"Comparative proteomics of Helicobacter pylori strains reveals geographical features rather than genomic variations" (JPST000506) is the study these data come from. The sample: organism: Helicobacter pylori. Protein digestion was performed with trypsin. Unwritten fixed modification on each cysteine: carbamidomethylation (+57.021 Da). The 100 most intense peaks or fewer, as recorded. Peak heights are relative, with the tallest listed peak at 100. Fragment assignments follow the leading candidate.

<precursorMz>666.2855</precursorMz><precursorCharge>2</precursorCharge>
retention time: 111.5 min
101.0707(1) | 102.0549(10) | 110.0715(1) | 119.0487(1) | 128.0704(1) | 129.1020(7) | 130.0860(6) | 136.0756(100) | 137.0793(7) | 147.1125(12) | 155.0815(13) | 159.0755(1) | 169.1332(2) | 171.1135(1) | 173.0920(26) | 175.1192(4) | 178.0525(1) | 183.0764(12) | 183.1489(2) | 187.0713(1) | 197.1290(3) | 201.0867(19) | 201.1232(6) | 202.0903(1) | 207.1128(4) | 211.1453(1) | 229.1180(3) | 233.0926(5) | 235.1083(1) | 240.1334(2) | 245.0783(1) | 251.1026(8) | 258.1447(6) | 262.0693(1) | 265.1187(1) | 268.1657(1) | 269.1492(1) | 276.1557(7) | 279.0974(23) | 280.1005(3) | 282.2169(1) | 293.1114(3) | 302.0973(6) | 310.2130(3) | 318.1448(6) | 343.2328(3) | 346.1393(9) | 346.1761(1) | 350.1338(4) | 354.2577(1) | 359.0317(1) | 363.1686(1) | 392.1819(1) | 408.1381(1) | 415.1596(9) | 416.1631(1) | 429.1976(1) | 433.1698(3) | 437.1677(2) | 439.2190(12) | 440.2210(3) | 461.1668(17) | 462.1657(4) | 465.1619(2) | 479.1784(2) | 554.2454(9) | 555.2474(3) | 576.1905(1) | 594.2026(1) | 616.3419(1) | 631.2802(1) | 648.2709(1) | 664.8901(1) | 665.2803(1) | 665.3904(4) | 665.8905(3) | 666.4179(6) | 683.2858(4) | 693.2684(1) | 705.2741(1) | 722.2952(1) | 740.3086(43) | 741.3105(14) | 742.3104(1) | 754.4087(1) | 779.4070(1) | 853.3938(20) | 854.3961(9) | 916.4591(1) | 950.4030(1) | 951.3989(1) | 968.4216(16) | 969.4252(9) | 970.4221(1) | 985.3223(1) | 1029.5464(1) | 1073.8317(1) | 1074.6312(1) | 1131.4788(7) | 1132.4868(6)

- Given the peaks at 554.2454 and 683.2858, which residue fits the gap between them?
  The step is 129.0404; glutamate (E) has residue mass 129.0426 and matches it.

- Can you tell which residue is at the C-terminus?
  K, lysine.

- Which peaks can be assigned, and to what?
  136.0756 [imm. Y], 740.3086 [y6], 173.0920 [a2], 279.0974 [int. YD], 853.3938 [y7], 201.0867 [b2], 461.1668 [b4-H2O], 968.4216 [y8], 741.3105 [y6 13C], 439.2190 [y3], 147.1125 [y1], 183.0764 [b2-H2O], 102.0549 [a1], 554.2454 [y4], 346.1393 [b3-H2O], 854.3961 [y7 13C], 969.4252 [y8 13C], 251.1026 [int. YD-CO], 276.1557 [y2], 1131.4788 [y9], 129.1020 [y1-H2O], 137.0793 [imm. Y 13C], 302.0973 [int. GED], 258.1447 [y2-H2O], 130.0860 [y1-NH3], 201.1232 [int. DL-CO], 1132.4868 [y9 13C], 462.1657 [b4-H2O 13C], 350.1338 [int. AYD], 207.1128 [int. AY-CO], 683.2858 [y5], 555.2474 [y4 13C], 229.1180 [int. DL], 440.2210 [y3 13C], 280.1005 [int. YD 13C], 293.1114 [int. YE], 465.1619 [int. GEDY], 479.1784 [b4], 235.1083 [int. AY], 742.3104 [y6 13C2], 951.3989 [y8-NH3], 187.0713 [int. GE], 408.1381 [int. EDY], 265.1187 [int. YE-CO], 950.4030 [y8-H2O], 970.4221 [y8 13C2], 722.2952 [y6-H2O], 245.0783 [int. ED], 171.1135 [int. LG], 392.1819 [int. YDL], 159.0755 [int. GE-CO], 202.0903 [b2 13C]

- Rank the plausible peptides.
  EAYDLGEDYEK - almost certain

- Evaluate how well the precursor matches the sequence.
  The calculated m/z is 666.2855, so the error is 0.0 ppm.